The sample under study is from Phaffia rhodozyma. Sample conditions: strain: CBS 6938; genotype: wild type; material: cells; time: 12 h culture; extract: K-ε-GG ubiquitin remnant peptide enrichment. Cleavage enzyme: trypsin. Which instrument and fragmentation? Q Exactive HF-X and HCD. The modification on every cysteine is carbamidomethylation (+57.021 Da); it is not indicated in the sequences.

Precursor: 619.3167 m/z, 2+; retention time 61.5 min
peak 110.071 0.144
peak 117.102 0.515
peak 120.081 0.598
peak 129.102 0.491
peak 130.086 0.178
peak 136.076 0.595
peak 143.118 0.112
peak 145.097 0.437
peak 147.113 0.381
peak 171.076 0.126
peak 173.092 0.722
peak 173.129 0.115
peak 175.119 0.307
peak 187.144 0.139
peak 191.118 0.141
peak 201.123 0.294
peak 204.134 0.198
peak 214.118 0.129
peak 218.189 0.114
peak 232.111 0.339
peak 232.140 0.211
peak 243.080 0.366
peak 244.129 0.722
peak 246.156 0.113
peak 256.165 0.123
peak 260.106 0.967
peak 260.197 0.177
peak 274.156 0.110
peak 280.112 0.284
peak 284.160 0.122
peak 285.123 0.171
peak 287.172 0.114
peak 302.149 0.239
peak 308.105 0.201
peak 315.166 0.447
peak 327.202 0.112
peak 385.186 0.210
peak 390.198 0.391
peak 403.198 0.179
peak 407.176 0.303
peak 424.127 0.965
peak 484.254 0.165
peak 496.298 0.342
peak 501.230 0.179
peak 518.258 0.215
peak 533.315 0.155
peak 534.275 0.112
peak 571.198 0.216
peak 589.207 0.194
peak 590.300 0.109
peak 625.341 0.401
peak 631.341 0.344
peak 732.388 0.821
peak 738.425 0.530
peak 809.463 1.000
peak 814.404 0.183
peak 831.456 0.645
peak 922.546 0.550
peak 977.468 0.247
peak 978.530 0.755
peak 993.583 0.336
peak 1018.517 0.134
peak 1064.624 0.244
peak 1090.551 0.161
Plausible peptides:
* VCFVTLQGEGK - firm
Calculated mass: 1236.6173 Da
Precursor mass error: +1.3 ppm
Share of listed intensity explained: 35%
Bond coverage: 8 of 10
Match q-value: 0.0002
Order not fixed by the main ion series: V1-C2, G8-E9
Ion assignments:
peak 110.071 0.144 "?"
peak 117.102 0.515 "?"
peak 120.081 0.598 "imm F"
peak 129.102 0.491 "y1-H2O"
peak 130.086 0.178 "y1-NH3"
peak 136.076 0.595 "?"
peak 143.118 0.112 "?"
peak 145.097 0.437 "?"
peak 147.113 0.381 "y1"
peak 171.076 0.126 "?"
peak 173.092 0.722 "?"
peak 173.129 0.115 "?"
peak 175.119 0.307 "?"
peak 187.144 0.139 "?"
peak 191.118 0.141 "?"
peak 201.123 0.294 "?"
peak 204.134 0.198 "y2"
peak 214.118 0.129 "?"
peak 218.189 0.114 "?"
peak 232.111 0.339 "a2"
peak 232.140 0.211 "?"
peak 243.080 0.366 "?"
peak 244.129 0.722 "?"
peak 246.156 0.113 "?"
peak 256.165 0.123 "?"
peak 260.106 0.967 "b2"
peak 260.197 0.177 "?"
peak 274.156 0.110 "?"
peak 280.112 0.284 "?"
peak 284.160 0.122 "?"
peak 285.123 0.171 "?"
peak 287.172 0.114 "?"
peak 302.149 0.239 "?"
peak 308.105 0.201 "?"
peak 315.166 0.447 "y3-H2O"
peak 327.202 0.112 "?"
peak 385.186 0.210 "?"
peak 390.198 0.391 "y4"
peak 403.198 0.179 "?"
peak 407.176 0.303 "b3"
peak 424.127 0.965 "?"
peak 484.254 0.165 "?"
peak 496.298 0.342 "?"
peak 501.230 0.179 "y5-NH3"
peak 518.258 0.215 "y5"
peak 533.315 0.155 "?"
peak 534.275 0.112 "?"
peak 571.198 0.216 "?"
peak 589.207 0.194 "?"
peak 590.300 0.109 "?"
peak 625.341 0.401 "?"
peak 631.341 0.344 "y6"
peak 732.388 0.821 "y7"
peak 738.425 0.530 "?"
peak 809.463 1.000 "?"
peak 814.404 0.183 "?"
peak 831.456 0.645 "y8"
peak 922.546 0.550 "?"
peak 977.468 0.247 "?"
peak 978.530 0.755 "y9"
peak 993.583 0.336 "?"
peak 1018.517 0.134 "?"
peak 1064.624 0.244 "?"
peak 1090.551 0.161 "?"
Apparently also in the isolation window: TAAALALEHIAR, 2+, precursor 618.86. Ions: 173.092 b2; 175.119 y1; 244.129 b3; 246.156 y2; 496.298 y4; 625.341 y5; 738.425 y6; 809.463 y7; 922.546 y8; 993.583 y9; 1064.624 y10